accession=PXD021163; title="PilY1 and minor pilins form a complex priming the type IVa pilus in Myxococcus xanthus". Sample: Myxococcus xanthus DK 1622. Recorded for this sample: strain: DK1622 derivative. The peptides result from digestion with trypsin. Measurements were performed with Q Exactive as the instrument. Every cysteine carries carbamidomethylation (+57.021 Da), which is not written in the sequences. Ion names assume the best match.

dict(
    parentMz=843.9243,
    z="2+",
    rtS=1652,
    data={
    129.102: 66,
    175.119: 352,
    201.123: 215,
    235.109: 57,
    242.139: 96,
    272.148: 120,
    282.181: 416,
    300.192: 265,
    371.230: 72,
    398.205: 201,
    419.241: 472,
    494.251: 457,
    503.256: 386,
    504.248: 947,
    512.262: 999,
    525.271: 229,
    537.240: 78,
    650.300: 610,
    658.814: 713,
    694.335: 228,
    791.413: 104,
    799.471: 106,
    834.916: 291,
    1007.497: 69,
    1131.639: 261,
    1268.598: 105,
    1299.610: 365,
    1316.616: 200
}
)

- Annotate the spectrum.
  175.12 (y1) | 419.24 (y3) | 791.41 (y6) | 1007.50 (y8) | 504.25 (y8²⁺) | 1316.62 (y11) | 658.81 (y11²⁺) | 694.34 (y12²⁺) | 201.12 (b2) | 300.19 (b3) | 371.23 (b4) | 1268.60 (b12) | 1299.61 (y11-NH3) | 650.30 (y11-NH3²⁺) | 282.18 (b3-H2O) | 834.92 (precursor-H2O²⁺)

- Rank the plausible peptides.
  LSVAPPDSESREPFR (99%)

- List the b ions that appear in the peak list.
  b2, b3, b4 and b12.

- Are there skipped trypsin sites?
  1 (after R11).